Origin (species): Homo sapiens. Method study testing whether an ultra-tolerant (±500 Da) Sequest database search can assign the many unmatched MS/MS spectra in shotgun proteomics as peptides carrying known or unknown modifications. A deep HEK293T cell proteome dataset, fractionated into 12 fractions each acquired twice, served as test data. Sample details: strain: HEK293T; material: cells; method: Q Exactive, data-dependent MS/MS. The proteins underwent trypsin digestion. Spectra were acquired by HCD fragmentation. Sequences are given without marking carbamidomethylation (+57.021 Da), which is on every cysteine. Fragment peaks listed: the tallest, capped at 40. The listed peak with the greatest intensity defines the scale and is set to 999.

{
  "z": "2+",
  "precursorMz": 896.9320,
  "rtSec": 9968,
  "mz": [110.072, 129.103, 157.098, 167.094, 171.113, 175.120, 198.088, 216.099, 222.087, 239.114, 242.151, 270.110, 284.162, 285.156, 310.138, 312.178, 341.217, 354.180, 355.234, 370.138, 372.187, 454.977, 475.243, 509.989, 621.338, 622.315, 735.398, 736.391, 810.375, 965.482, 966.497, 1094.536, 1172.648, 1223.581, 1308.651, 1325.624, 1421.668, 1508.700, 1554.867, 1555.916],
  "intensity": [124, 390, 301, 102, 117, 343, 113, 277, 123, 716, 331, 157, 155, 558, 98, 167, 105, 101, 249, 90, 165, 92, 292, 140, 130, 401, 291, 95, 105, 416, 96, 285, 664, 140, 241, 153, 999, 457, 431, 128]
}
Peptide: (+43.01)-IQSPTEETEIFYHR (very high, 99%)
Mods: carbamylation on the N-terminus | Theoretical neutral mass: 1791.8428 Da | Precursor error: +3.7 ppm | Share of listed intensity explained: 57% | Protein: Sideroflexin-4 (SFXN4, Q6P4A7) | Position in protein: 322-335 | Observed mass: 1791.849 Da | Order not fixed by the main ion series: P4-T5, T8-E9
Annotation: 110.072 -> imm(H) | 129.103 -> a1 | 157.098 -> b1 | 175.120 -> y1 | 198.088 -> int. QS-H2O | 216.099 -> int. QS | 285.156 -> b2 | 312.178 -> y2 | 354.180 -> b3-H2O | 372.187 -> b3 | 475.243 -> y3 | 622.315 -> y4 | 735.398 -> y5 | 810.375 -> b7-H2O | 965.482 -> y7 | 1094.536 -> y8 | 1223.581 -> y9 | 1421.668 -> y11 | 1508.700 -> y12